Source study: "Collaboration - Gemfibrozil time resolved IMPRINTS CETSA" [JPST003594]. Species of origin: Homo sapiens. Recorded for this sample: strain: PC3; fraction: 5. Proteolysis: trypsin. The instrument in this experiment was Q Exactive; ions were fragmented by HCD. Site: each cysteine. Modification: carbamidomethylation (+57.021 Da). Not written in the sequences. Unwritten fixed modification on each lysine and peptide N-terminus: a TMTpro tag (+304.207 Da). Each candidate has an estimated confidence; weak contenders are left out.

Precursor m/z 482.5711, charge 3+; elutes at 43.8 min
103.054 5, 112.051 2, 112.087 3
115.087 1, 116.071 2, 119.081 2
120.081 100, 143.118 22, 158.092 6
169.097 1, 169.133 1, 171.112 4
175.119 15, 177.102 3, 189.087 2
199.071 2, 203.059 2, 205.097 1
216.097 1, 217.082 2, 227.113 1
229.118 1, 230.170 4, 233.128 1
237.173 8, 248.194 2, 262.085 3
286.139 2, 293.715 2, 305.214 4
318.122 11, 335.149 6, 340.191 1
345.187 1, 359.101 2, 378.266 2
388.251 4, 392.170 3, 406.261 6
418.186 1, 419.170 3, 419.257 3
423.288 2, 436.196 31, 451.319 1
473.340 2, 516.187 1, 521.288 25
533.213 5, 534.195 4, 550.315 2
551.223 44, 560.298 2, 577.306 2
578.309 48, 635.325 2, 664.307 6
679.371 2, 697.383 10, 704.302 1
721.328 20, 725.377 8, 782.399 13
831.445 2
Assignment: TDGFGIDTCR
Est. probability: 99%
Mods: only the fixed ones | Calculated monoisotopic mass: 1444.6941 Da | Precursor mass error: -1.8 ppm | Explained intensity: 86% | Bond coverage: 9 of 9 | Source protein: Calpain small subunit 1 (CAPNS1, P04632) | Residues: 136-145
Assigned peaks: 112.087 (imm(R-NH3)), 120.081 (imm(F)), 143.118 (int GI-CO), 158.092 (y1-NH3+), 171.112 (int GI), 175.119 (y1+), 177.102 (int GF-CO), 189.087 (int DT-CO), 199.071 (int DT-H2O), 205.097 (int GF), 217.082 (int DT), 229.118 (int ID), 262.085 (int TC), 286.139 (int GID), 305.214 (cleaved tag), 318.122 (y2-NH3+), 335.149 (y2+), 378.266 (a1+), 406.261 (b1+), 418.186 (y3-H2O+), 419.170 (y3-NH3+), 436.196 (y3+), 521.288 (b2+), 533.213 (y4-H2O+), 534.195 (y4-NH3+), 550.315 (a3+), 551.223 (y4+), 560.298 (b3-H2O+), 578.309 (b3+), 664.307 (y5+), 697.383 (a4+), 704.302 (y6-NH3+), 721.328 (y6+), 725.377 (b4+), 782.399 (b5+)